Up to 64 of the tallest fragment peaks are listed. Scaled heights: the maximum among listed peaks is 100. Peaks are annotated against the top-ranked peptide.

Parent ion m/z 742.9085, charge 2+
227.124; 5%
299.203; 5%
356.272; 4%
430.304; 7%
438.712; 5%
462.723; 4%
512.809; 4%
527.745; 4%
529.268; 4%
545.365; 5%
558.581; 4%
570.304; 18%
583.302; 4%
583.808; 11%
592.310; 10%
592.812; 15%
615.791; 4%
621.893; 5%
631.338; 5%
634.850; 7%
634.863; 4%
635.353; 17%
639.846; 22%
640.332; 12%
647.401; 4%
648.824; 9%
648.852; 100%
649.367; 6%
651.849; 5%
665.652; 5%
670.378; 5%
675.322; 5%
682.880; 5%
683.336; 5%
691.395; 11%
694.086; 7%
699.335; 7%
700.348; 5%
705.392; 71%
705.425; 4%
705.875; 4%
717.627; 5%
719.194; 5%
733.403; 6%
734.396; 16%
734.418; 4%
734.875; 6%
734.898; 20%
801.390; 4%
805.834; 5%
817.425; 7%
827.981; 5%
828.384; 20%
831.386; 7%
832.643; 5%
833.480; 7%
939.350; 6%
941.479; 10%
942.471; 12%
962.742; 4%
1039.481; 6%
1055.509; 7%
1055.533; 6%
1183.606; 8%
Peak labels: 430.304 (y4), 570.304 (b5), 699.335 (b6 +E), 828.384 (b7 +E), 941.479 (b8 +L), 1055.509 (b9 +N), 1183.606 (b10 +K), 592.310 (b10++), 648.852 (b11++ +L), 705.392 (b12++ +L), 462.723 (b8-NH3++), 583.302 (b10-H2O++), 639.846 (b11-H2O++), 640.332 (b11-NH3++), 734.396 (precursor-NH3++), 592.812 (b10++ isotope), 734.898 (precursor-NH3++ isotope)
Candidate sequences:
1. AIRNDEELNKLLG	very strong
PTMs: none; Monoisotopic mass: 1483.7995 Da; Intensity explained: 56%; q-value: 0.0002; Order not fixed by the main ion series: A1-D5

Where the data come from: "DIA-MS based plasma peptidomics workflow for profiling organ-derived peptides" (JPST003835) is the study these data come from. Material from Mus musculus was analysed. Keep in mind that nobody digested this sample with a protease before measuring it. Mass spectrometer used: timsTOF HT.